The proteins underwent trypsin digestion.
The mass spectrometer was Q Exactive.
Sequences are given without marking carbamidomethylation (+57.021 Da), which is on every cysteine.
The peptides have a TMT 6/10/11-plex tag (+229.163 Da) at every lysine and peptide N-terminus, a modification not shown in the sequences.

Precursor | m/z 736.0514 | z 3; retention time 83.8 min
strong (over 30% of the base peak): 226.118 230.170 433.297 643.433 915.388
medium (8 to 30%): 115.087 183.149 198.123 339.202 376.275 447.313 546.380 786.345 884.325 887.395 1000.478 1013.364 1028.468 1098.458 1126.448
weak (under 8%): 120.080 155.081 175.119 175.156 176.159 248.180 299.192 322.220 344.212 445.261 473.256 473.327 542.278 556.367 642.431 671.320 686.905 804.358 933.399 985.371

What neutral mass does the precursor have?
2205.132 Da, where the mass equals 3 times (m/z − 1.00728).

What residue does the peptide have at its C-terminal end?
Lysine, written K.

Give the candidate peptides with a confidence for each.
1. NES[Phospho]EDEIPQLVPIGK (99%)

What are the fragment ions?
| m/z | ion |
|---|---|
| 198.12 | internal-PQ-CO |
| 226.12 | internal-PQ |
| 230.17 | intact tag |
| 322.22 | y4(2+) |
| 339.20 | internal-IPQ |
| 344.21 | b1 |
| 376.28 | y1 |
| 433.30 | y2 |
| 445.26 | a2 |
| 473.26 | b2 |
| 542.28 | b3-H3PO4 |
| 546.38 | y3 |
| 643.43 | y4 |
| 671.32 | b4-H3PO4 |
| 786.35 | b5-H3PO4 |
| 884.33 | b5 |
| 915.39 | b6-H3PO4 |
| 985.37 | a6 |
| 1013.36 | b6 |
| 1028.47 | b7-H3PO4 |
| 1098.46 | a7 |
| 1126.45 | b7 |